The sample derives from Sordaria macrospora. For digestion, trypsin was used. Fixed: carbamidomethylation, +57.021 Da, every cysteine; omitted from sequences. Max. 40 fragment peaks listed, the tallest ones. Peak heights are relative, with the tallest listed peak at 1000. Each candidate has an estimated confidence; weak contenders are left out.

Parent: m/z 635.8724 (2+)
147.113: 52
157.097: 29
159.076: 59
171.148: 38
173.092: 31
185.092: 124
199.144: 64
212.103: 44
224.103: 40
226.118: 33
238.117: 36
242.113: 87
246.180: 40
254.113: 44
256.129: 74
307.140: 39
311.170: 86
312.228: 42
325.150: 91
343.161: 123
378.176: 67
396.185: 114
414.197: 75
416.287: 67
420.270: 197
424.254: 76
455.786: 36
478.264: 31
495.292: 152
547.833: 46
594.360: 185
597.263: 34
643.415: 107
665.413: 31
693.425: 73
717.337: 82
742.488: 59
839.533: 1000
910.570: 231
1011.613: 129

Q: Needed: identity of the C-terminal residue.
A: Lysine, written K.

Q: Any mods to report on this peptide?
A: No, nothing to report.

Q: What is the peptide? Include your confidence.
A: ASTTAPVNIAVVK
Conf.: 99%

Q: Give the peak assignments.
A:
ion	m/z
y1	147.113
y2	246.180
y4	416.287
y6	643.415
y7	742.488
y8	839.533
y8++	420.270
y9	910.570
y9++	455.786
y10	1011.613
b2	159.076
y11-H2O++	547.833
b3-H2O	242.113
b4-H2O	343.161
b5-H2O	414.197
internal VV-CO	171.148
internal TA	173.092
internal VV	199.144
internal PVN	311.170
internal PVNI	424.254
internal PVNIA	495.292
internal PVNIAV	594.360

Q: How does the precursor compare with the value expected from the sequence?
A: With a calculated m/z of 635.8719, the error comes to +0.8 ppm.

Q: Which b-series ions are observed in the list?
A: b2.

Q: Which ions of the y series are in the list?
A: y1, y2, y4, y6, y7, y8, y9 and y10.

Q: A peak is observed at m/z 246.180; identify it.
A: m/z 246.180 is assigned as y2, that is, the last 2 residues (VK), charge 1+.